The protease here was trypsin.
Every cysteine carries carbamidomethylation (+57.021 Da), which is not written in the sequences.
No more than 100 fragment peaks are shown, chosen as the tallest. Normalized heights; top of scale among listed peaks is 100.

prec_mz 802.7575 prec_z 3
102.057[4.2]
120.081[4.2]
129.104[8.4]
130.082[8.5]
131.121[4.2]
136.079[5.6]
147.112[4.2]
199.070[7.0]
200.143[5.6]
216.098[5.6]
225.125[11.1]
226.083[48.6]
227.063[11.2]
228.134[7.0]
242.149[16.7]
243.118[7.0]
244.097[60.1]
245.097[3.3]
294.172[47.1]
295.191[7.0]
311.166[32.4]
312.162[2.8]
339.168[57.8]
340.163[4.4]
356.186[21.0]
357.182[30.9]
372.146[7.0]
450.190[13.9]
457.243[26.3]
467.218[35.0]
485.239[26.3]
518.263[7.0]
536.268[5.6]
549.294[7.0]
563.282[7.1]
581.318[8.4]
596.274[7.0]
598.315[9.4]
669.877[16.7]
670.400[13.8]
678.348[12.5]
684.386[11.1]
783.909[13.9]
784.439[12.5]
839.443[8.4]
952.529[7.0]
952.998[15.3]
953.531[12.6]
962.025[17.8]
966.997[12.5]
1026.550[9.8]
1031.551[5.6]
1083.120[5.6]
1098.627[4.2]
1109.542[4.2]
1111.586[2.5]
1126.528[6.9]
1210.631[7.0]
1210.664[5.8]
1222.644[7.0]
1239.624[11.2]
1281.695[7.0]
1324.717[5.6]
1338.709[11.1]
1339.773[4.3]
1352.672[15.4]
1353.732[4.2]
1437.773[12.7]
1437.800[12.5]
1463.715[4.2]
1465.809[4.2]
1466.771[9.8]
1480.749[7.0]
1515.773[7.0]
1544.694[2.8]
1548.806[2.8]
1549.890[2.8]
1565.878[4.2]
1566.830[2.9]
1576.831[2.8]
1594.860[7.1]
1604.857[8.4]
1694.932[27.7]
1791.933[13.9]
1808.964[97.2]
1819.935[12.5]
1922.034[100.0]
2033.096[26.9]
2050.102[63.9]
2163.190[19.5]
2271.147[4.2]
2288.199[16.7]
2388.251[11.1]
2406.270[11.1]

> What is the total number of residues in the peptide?
Residues: 20.

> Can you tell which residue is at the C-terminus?
K (lysine).

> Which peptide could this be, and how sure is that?
ENLQLNQEVGAIREELLYFK
Assignment confidence: very strong, 99%
Could also be: none

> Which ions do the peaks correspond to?
| m/z | ion |
|---|---|
| 102.057 | a1 |
| 120.081 | imm(F) |
| 129.104 | y1-H2O |
| 147.112 | y1 |
| 216.098 | a2 |
| 226.083 | b2-H2O |
| 227.063 | b2-NH3 |
| 228.134 | int(NL) |
| 242.149 | int(LQ) |
| 244.097 | b2 |
| 339.168 | b3-H2O |
| 357.182 | b3 |
| 457.243 | y3 |
| 467.218 | b4-H2O |
| 485.239 | b4 |
| 549.294 | y8²⁺ |
| 598.315 | b5 |
| 669.877 | y11²⁺ |
| 839.443 | y14-NH3²⁺ |
| 952.529 | y16-H2O²⁺ |
| 952.998 | y16-NH3²⁺ |
| 966.997 | b17-NH3²⁺ |
| 1210.664 | y9 |
| 1281.695 | y10 |
| 1437.800 | y12 |
| 1566.830 | y13 |
| 1576.831 | b14-H2O |
| 1694.932 | y14 |
| 1791.933 | y15-NH3 |
| 1808.964 | y15 |
| 1819.935 | b16-NH3 |
| 1922.034 | y16 |
| 2033.096 | y17-NH3 |
| 2050.102 | y17 |
| 2163.190 | y18 |
| 2406.270 | p |

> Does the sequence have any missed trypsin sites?
The number of missed sites is 1: after R13.

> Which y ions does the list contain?
y1, y3, y8, y9, y10, y11, y12, y13, y14, y15, y16, y17 and y18.